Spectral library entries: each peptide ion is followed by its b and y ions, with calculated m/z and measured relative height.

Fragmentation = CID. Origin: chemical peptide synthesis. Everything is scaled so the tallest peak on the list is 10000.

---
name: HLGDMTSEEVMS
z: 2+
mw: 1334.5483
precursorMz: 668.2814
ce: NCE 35
mz: [237.0903, 251.1503, 308.1717, 328.1471, 336.1588, 423.1987, 436.1844, 465.2014, 500.7057, 550.2399, 554.2391, 594.2440, 615.7601, 655.2868, 681.2760, 742.3188, 782.3237, 871.3615, 913.3641, 1000.4041, 1028.3911, 1085.4126, 1099.4724, 1198.4966, 1230.5129]
I: [600, 68, 187, 149, 111, 71, 108, 274, 418, 4360, 363, 273, 10000, 295, 96, 170, 583, 854, 37, 749, 2279, 44, 3840, 13, 52]
assignment: ["y2", "b2", "b3", "b6^2", "y3", "b4", "b8^2", "y4", "b9^2", "b10^2", "b5", "y5", "b11^2", "b6", "y6", "b7", "y7", "b8", "y8", "b9", "y9", "y10", "b10", "y11", "b11"]

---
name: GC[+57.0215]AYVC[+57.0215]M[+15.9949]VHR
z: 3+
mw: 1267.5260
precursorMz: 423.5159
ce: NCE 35
mz: [175.1190, 218.0594, 279.6445, 289.0965, 312.1779, 359.6598, 409.1940, 411.2463, 452.1598, 490.7257, 526.2442, 547.7145, 551.2283, 558.2817, 606.2596, 711.2589, 718.3123, 817.3807, 858.2943, 957.3627, 980.4441]
I: [52, 840, 24, 325, 51, 259, 629, 17, 84, 2588, 10000, 38, 57, 26, 12, 11, 69, 5, 4, 1, 2]
assignment: ["y1", "b2", "y4^2", "b3", "y2", "y5^2", "y6^2", "y3", "b4", "y7^2", "y8^2", "b9^2", "b5", "y4", "y9^2", "b6", "y5", "y6", "b7", "b8", "y7"]

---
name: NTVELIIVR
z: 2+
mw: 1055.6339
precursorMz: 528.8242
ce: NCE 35
mz: [175.1190, 216.0979, 274.1874, 307.2234, 315.1663, 371.7447, 387.2714, 421.2789, 444.2089, 471.8028, 500.3555, 557.2930, 613.4396, 670.3770, 742.4822, 783.4611, 841.5505, 882.5295, 942.5983]
I: [1013, 3955, 2341, 13, 2271, 39, 4460, 894, 1613, 1061, 3391, 1687, 2893, 2137, 10000, 1302, 8071, 1007, 50]
assignment: ["y1", "b2", "y2", "y5^2", "b3", "y6^2", "y3", "y7^2", "b4", "y8^2", "y4", "b5", "y5", "b6", "y6", "b7", "y7", "b8", "y8"]

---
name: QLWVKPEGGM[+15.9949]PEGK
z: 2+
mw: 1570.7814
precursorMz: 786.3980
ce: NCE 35
mz: [242.1499, 333.1768, 346.1576, 428.2292, 430.2296, 441.2476, 459.2053, 498.2691, 523.2527, 527.2977, 577.2650, 634.2865, 655.3926, 665.8267, 684.8345, 691.3079, 713.3452, 722.3687, 752.4454, 820.3505, 881.4880, 917.4033, 938.5094, 995.5309, 1045.4983, 1142.5663, 1144.5667, 1330.6460, 1368.6616, 1425.6831, 1443.7301]
I: [263, 147, 120, 2654, 1766, 103, 81, 228, 838, 1793, 487, 866, 880, 4163, 344, 1652, 1031, 3257, 448, 220, 490, 10000, 104, 64, 3171, 764, 1627, 777, 314, 241, 157]
assignment: ["b2", "y3", "y7^2", "b3", "y4", "b7^2", "y9^2", "b9^2", "y10^2", "b4", "y5", "y6", "b5", "y12^2", "b12^2", "y7", "b13^2", "y13^2", "b6", "y8", "b7", "y9", "b8", "b9", "y10", "b10", "y11", "y12", "b12", "b13", "y13"]

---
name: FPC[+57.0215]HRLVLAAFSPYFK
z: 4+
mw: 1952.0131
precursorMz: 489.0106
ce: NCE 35
mz: [147.1128, 229.1259, 233.4446, 245.1284, 271.1393, 271.6126, 277.6523, 294.1812, 304.1620, 321.1683, 341.8568, 349.6632, 365.5358, 389.2148, 394.7025, 405.1591, 406.2052, 430.2211, 438.2376, 455.7394, 457.2445, 465.7396, 467.2483, 471.2747, 499.5992, 512.2815, 522.2817, 542.2180, 547.8000, 553.9537, 554.2973, 570.3046, 583.3186, 602.6555, 602.9764, 641.3293, 656.8528, 698.3192, 700.3688, 706.4084, 774.9379, 788.3978, 811.4032, 830.4269, 859.4349, 910.4716, 930.4720, 1023.5557, 1094.5928]
I: [105, 118, 163, 244, 21, 21, 3594, 181, 23, 2773, 181, 110, 341, 660, 1426, 98, 123, 271, 1260, 644, 976, 240, 10000, 807, 52, 1255, 20, 65, 4668, 6772, 6772, 156, 6582, 96, 822, 2649, 9351, 30, 4131, 10, 28, 595, 6, 344, 59, 17, 4, 4, 13]
assignment: ["y1", "y3^2", "b5^3", "b2", "b6^3", "b4^2", "y4^2", "y2", "b7^3", "y5^2", "b8^3", "b5^2", "b9^3", "b10^3", "y6^2", "b3", "b6^2", "y7^2", "b11^3", "b7^2", "y3", "y8^2", "b12^3", "y12^3", "b13^3", "b8^2", "y9^2", "b4", "b9^2", "b14^3", "y4", "y14^3", "b10^2", "y15^3", "b15^3", "y5", "b11^2", "b5", "b12^2", "y12^2", "y13^2", "y6", "b6", "b14^2", "y7", "b7", "y8", "b8", "b9"]

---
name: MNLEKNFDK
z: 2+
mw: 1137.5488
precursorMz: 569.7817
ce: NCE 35
mz: [246.0907, 262.1292, 262.1397, 308.6598, 326.1767, 359.1747, 390.6980, 409.2082, 439.2155, 447.2400, 488.2173, 523.2511, 616.3123, 651.3461, 730.3552, 780.3887, 877.4236, 893.4727, 992.4506, 1007.5156]
I: [5830, 1506, 1506, 13, 60, 2769, 64, 1388, 83, 3882, 2357, 5146, 710, 6772, 941, 9297, 1470, 10000, 5889, 2825]
assignment: ["b2", "y4^2", "y2", "b5^2", "y5^2", "b3", "y6^2", "y3", "b7^2", "y7^2", "b4", "y4", "b5", "y5", "b6", "y6", "b7", "y7", "b8", "y8"]

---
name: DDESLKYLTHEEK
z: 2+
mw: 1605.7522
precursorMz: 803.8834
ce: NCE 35
mz: [231.0612, 276.1554, 360.1038, 405.1980, 426.1927, 447.1358, 460.2296, 524.2771, 533.2586, 542.2569, 560.2198, 580.8192, 601.7880, 624.3351, 643.3046, 666.3093, 688.8564, 730.8306, 746.3699, 756.3887, 851.3781, 919.4520, 964.4622, 1047.5470, 1065.5099, 1160.6310, 1202.5688, 1247.6631, 1331.6113, 1376.7056, 1460.6539]
I: [260, 716, 612, 538, 65, 944, 93, 1268, 211, 3320, 1161, 578, 605, 3147, 3928, 2054, 6045, 4109, 7432, 3894, 1694, 10000, 1803, 5498, 964, 920, 1696, 669, 2827, 61, 652]
assignment: ["b2", "y2", "b3", "y3", "b7^2", "b4", "y7^2", "y8^2", "b9^2", "y4", "b5", "y9^2", "b10^2", "y10^2", "y5", "b11^2", "y11^2", "b12^2", "y12^2", "y6", "b7", "y7", "b8", "y8", "b9", "y9", "b10", "y10", "b11", "y11", "b12"]

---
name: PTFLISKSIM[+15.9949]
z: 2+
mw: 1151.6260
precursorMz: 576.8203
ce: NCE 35
mz: [166.0532, 199.1077, 279.1373, 291.1518, 346.1761, 366.1693, 404.2359, 437.7553, 459.2602, 477.7701, 494.2643, 494.2973, 528.2939, 572.3442, 581.2963, 659.3763, 694.3804, 787.4713, 807.4645, 874.5033, 954.5328, 987.5873, 1055.5806]
I: [549, 1333, 655, 5, 2725, 716, 35, 42, 6489, 362, 2605, 2605, 452, 9, 1335, 1059, 10000, 778, 4624, 817, 7065, 2717, 978]
assignment: ["y1", "b2", "y2", "y5^2", "b3", "y3", "y7^2", "b8^2", "b4", "y8^2", "y4", "b9^2", "y9^2", "b5", "y5", "b6", "y6", "b7", "y7", "b8", "y8", "b9", "y9"]

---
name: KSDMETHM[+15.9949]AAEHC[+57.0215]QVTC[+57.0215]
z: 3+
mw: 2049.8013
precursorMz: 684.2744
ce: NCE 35
mz: [216.1343, 280.0962, 296.1258, 331.1612, 379.1646, 415.1791, 462.2017, 467.1813, 488.6968, 502.6999, 507.2232, 524.2153, 538.2184, 559.7339, 591.2443, 611.7361, 624.2552, 667.2538, 692.7847, 730.7894, 772.8000, 795.3107, 829.3509, 836.8293, 860.8309, 886.3635, 918.3444, 933.3553, 936.8873, 961.8604, 976.3863, 1004.3925, 1047.4233, 1075.4296, 1118.4604, 1222.4650, 1247.5031, 1359.5238, 1384.5620, 1544.5927, 1672.6512]
I: [9, 1262, 7, 63, 201, 151, 29, 63, 353, 10, 84, 246, 78, 293, 1058, 177, 255, 635, 113, 246, 504, 70, 270, 1759, 398, 10000, 215, 109, 7920, 1725, 44, 147, 29, 148, 28, 68, 53, 4, 9, 9, 3]
assignment: ["b2", "y2", "b5^2", "b3", "y3", "b7^2", "b4", "y7^2", "b8^2", "y8^2", "y4", "b9^2", "y9^2", "b10^2", "b5", "y10^2", "b11^2", "y5", "b12^2", "y12^2", "b13^2", "y13^2", "b7", "b14^2", "y14^2", "b15^2", "y15^2", "y7", "b16^2", "y16^2", "b8", "y8", "b9", "y9", "b10", "y10", "b11", "y11", "b12", "b13", "b14"]

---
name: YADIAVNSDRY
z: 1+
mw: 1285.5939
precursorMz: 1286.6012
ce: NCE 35
mz: [453.2092, 463.2187, 534.2559, 540.2413, 633.3243, 654.2842, 747.3672, 753.3526, 824.3897, 834.3992, 937.4738, 949.4261, 1052.5007, 1105.5272, 1123.5378]
I: [63, 75, 144, 122, 116, 192, 32, 146, 349, 23, 10000, 47, 792, 930, 3630]
assignment: ["y3", "b4", "b5", "y4", "b6", "y5", "b7", "y6", "y7", "b8", "y8", "b9", "y9", "b10", "y10"]

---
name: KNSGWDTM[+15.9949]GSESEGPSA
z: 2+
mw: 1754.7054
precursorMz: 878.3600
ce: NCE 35
mz: [274.1397, 330.1772, 331.1612, 387.1987, 460.2038, 497.2084, 547.2358, 573.2780, 605.2457, 676.2784, 688.3049, 713.2830, 741.7937, 763.3104, 789.3526, 790.3201, 820.3319, 833.8361, 936.3880, 967.3673, 993.4095, 1068.4150, 1080.4415, 1183.4419, 1209.4841, 1296.5161, 1369.5212, 1425.5587, 1426.5427, 1482.5802, 1513.5747, 1579.6329, 1627.6177]
I: [1086, 129, 2446, 183, 598, 117, 2181, 2510, 320, 890, 2988, 797, 552, 1094, 3816, 3486, 3564, 10000, 2905, 1191, 667, 2378, 1327, 1884, 2708, 1656, 179, 4670, 4507, 2595, 316, 10, 14]
assignment: ["y3", "b3", "y4", "b4", "y5", "b9^2", "y6", "b5", "b11^2", "y7", "b6", "b13^2", "b14^2", "y8", "b7", "b15^2", "y9", "b16^2", "b8", "y10", "b9", "y11", "b10", "y12", "b11", "b12", "y13", "b13", "y14", "b14", "y15", "b15", "y16"]